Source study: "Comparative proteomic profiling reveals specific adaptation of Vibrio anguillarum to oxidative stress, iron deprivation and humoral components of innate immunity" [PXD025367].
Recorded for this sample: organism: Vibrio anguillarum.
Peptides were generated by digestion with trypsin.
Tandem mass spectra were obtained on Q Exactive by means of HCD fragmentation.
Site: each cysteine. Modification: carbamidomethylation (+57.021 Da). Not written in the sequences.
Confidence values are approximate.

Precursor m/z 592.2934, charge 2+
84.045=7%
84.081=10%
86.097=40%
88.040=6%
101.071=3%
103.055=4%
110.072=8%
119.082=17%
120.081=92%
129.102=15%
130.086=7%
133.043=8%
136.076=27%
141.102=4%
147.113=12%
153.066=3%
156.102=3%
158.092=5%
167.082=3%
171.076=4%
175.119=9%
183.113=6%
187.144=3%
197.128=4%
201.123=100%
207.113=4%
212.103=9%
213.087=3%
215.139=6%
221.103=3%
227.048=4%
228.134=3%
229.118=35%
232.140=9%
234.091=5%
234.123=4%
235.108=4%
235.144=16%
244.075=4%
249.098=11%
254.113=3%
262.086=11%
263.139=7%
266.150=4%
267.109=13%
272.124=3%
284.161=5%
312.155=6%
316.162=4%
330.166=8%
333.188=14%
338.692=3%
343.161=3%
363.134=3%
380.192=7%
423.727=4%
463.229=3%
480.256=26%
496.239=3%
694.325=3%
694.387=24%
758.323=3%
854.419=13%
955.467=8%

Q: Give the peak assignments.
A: 175.119: y(1); 232.140: y(2); 333.188: y(3); 480.256: y(4); 694.387: y(6); 854.419: y(7); 955.467: y(8); 229.118: b(2); 330.166: b(3); 158.092: y(1)-NH3; 316.162: y(3)-NH3; 463.229: y(4)-NH3; 338.692: y(6)-H2O++; 312.155: b(3)-H2O; 88.040: a(1); 201.123: a(2); 187.144: int LT-CO; 197.128: int LT-H2O; 215.139: int LT; 234.091: int TC-CO; 244.075: int TC-H2O; 262.086: int TC; 363.134: int TCT; 86.097: imm L/I; 120.081: imm F; 133.043: imm C(cam)

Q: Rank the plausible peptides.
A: DLTCTLFTGR
How sure: firm

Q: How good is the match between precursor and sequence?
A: Theoretical m/z 592.2924; mass error +1.6 ppm.

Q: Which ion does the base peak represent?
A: The annotation at m/z 201.123 is a(2), which stands for the first 2 residues (DL), charge 1+, minus CO.

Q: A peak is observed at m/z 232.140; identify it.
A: The peak at m/z 232.140 belongs to y(2), i.e. the last 2 residues (GR), charge 1+.